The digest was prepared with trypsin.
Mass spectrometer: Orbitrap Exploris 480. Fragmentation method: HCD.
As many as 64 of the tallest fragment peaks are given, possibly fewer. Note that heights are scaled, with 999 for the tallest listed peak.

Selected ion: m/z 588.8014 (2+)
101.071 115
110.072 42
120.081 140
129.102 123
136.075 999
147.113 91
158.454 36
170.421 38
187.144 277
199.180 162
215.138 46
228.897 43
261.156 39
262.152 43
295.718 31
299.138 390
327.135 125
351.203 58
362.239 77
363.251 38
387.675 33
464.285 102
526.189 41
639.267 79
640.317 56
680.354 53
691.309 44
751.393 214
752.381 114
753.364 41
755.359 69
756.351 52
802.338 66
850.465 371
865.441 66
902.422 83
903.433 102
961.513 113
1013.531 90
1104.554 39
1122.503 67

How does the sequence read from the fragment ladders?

The precursor sits at m/z 588.8014 with charge 2+, so the neutral mass is 1175.588 Da.

We read the y series from the C-terminus, starting from water plus a proton (19.018):
y1 147.113: +128.095 = K
y3 351.203: +204.090 = possibly F + G
y4 464.285: +113.082 = L/I
y6 680.354: +216.069 = possibly D + T, or E + S
y7 751.393: +71.039 = A
y8 850.465: +99.072 = V
y9 1013.531: +163.066 = Y
From: last y ion; to: whole peptide (MH+); difference: 163.06 = Y

From these steps alone: YYVA[216.069]L[204.090]K. Mass does not tell L from I, so L stands for either.

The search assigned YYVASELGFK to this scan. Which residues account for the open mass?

- SE: calculated 216.075, observed 216.069
- GF: calculated 204.090, observed 204.090
Its calculated mass is 1175.586 Da, and the precursor gives 1175.588.

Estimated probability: 99%
Peak annotations:
ion	m/z
F immonium	120.081
y1-H2O	129.102
Y immonium	136.075
y1	147.113
a2	299.138
b2	327.135
y3	351.203
y4	464.285
y6	680.354
y7	751.393
y8	850.465
y9	1013.531
Likely co-fragmented peptide: IIGDHTDLYAQGYFDYDSKK [z=4] - y3 362.239, y6 755.359, b8 865.441, y7 902.422, y9 1122.503